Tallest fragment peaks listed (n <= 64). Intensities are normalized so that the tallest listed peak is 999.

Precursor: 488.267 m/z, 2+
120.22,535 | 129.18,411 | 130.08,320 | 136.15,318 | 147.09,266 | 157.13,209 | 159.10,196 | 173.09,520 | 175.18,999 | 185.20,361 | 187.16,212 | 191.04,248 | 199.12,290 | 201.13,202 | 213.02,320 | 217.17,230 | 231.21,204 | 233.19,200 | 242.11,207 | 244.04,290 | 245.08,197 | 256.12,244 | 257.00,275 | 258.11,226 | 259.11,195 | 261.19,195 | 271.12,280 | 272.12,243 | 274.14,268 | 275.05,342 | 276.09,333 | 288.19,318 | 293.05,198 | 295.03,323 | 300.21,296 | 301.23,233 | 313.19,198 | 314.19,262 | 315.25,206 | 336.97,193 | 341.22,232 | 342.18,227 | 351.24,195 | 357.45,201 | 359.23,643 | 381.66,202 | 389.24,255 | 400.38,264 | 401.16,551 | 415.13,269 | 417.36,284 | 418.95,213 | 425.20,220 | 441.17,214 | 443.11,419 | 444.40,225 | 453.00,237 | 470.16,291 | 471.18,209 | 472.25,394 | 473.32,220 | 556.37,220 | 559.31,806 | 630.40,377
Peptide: (-nh3)-QSFASLALR [almost certain, 99%]
Molecular formula: C44H70N12O13 | Share of listed intensity explained: 25% | Protein: Ankyrin-3 (Ank3, G5E8K5) | Residues: 1450-1458 | Protein's organism: Mus musculus | Precursor neutral mass: 974.519 Da
Peak assignments: imm. F at 120.22; y1-H2O at 157.13; y1 at 175.18; b2 at 199.12; y2 at 288.19; y3-H2O at 341.22; y3 at 359.23; y4 at 472.25; y5 at 559.31; y6 at 630.40

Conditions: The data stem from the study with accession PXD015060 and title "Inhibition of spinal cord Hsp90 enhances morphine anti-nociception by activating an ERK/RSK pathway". The sample was prepared from Mus musculus. Recorded for this sample: material: spinal cord lysate; extract: SDS-PAGE gel slice, in-gel trypsin digest. MS used: Orbitrap Fusion Lumos. Expect fragment mass errors of up to 0.5 m/z.